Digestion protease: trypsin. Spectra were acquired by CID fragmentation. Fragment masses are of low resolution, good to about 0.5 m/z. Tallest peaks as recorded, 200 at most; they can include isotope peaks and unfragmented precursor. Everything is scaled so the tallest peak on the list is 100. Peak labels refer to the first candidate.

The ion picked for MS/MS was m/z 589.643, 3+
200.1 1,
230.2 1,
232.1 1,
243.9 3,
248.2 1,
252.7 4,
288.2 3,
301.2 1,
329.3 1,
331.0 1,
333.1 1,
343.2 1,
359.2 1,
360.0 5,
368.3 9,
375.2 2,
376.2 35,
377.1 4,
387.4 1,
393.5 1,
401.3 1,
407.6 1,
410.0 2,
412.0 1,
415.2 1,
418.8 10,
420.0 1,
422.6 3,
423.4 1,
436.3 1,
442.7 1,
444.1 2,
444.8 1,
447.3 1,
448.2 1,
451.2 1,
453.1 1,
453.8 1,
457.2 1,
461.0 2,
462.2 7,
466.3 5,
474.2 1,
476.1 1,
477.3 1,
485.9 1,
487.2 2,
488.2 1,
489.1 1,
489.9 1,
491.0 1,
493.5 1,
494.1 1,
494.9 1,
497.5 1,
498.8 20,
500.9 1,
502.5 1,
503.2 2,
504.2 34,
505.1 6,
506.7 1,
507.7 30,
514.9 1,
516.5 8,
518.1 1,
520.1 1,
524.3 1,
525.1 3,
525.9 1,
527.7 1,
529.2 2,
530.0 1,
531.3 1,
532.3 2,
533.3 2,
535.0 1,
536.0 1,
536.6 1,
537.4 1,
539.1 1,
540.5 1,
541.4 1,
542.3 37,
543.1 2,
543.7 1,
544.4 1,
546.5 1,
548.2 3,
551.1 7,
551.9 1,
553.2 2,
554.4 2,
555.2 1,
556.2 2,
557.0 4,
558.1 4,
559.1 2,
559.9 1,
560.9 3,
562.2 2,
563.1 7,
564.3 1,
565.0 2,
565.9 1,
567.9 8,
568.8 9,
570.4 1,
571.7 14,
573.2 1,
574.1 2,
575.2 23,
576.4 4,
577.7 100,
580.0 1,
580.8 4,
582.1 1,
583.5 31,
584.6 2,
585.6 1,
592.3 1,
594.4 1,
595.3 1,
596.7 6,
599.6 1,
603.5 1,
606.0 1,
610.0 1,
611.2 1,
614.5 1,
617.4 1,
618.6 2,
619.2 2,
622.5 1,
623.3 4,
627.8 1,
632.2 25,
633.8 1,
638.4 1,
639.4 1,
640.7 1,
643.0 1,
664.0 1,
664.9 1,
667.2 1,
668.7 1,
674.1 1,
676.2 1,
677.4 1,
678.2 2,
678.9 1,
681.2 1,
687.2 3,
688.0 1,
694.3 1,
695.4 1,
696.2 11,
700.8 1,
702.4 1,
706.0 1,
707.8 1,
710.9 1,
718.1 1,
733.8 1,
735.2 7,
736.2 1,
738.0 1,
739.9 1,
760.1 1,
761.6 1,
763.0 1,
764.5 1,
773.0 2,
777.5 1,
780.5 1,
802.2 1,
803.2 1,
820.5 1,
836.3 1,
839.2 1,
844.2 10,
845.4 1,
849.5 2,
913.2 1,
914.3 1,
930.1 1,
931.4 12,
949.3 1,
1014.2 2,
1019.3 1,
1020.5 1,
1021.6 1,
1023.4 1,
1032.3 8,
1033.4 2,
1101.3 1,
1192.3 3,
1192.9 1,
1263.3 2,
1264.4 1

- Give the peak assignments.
  376.2 y1
504.2 y2
252.7 y2 2+
575.2 y3
288.2 y3 2+
735.2 y4
368.3 y4 2+
418.8 y5 2+
462.2 y6 2+
529.2 b2
844.2 b5
422.6 b5 2+
931.4 b6
466.3 b6 2+
1032.3 b7
516.5 b7 2+
1192.3 b8
596.7 b8 2+
632.2 b9 2+
696.2 b10 2+
507.7 b7-H2O 2+
687.2 b10-H2O 2+
583.5 precursor-H2O 3+
377.1 y1 isotope
505.1 y2 isotope
736.2 y4 isotope
845.4 b5 isotope
1033.4 b7 isotope

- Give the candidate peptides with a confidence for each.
  [TMT6plex]-LWDEASTC[Carbamidomethyl]AQK[TMT6plex] (prob. 99%)

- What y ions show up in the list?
  y1, y2, y3, y4, y5 and y6.

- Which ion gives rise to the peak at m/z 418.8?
  You are looking at y5 2+ at m/z 418.8, which corresponds to the last 5 residues (TCAQK), charge 2+.

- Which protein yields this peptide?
  Cell division cycle protein 23 homolog (Cdc23, Q8BGZ4), residues 525 to 535.